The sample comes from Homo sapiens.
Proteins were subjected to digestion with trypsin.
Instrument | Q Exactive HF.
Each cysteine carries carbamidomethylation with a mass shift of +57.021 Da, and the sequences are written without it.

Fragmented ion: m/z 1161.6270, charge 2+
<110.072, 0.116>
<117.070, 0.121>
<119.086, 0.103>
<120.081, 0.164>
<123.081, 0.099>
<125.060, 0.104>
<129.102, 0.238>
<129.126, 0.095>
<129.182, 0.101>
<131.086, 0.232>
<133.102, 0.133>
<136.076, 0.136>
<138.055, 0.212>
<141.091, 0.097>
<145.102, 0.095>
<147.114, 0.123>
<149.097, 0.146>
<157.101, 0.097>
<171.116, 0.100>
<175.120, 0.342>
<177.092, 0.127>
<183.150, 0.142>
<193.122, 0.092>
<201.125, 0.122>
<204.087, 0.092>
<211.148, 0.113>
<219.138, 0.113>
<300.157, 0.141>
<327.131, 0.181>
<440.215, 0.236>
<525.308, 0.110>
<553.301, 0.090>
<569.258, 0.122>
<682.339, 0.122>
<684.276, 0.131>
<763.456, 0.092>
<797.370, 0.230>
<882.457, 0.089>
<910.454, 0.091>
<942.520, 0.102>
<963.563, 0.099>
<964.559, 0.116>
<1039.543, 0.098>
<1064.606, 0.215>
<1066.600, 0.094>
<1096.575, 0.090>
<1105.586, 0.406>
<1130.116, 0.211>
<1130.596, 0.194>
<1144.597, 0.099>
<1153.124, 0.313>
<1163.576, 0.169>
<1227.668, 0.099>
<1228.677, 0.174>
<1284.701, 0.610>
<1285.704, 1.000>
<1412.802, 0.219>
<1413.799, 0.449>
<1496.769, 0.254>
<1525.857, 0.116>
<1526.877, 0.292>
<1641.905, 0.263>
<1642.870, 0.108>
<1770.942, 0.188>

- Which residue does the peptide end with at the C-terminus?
  R (arginine).

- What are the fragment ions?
  120.081 is Imm-F, 136.076 is Imm-Y, 175.120 is y(1), 183.150 is a(2), 211.148 is b(2), 327.131 is internal PND, 440.215 is b(4), 525.308 is a(5), 553.301 is b(5), 569.258 is internal PNDLE, 682.339 is b(6), 763.456 is y(6), 797.370 is b(7), 882.457 is a(8), 910.454 is b(8), 963.563 is y(8), 964.559 is y(8) isotope, 1064.606 is y(9), 1096.575 is y(19)-NH3++, 1153.124 is precursor-NH3++, 1227.668 is y(10), 1284.701 is y(11), 1412.802 is y(12), 1525.857 is y(13)

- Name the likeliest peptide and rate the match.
  LPNDLEDLKGYTSLSLFLQR
Match confidence: 99%
Could also be: none

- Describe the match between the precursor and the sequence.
  Calculated m/z: 1161.6206; error: +5.5 ppm.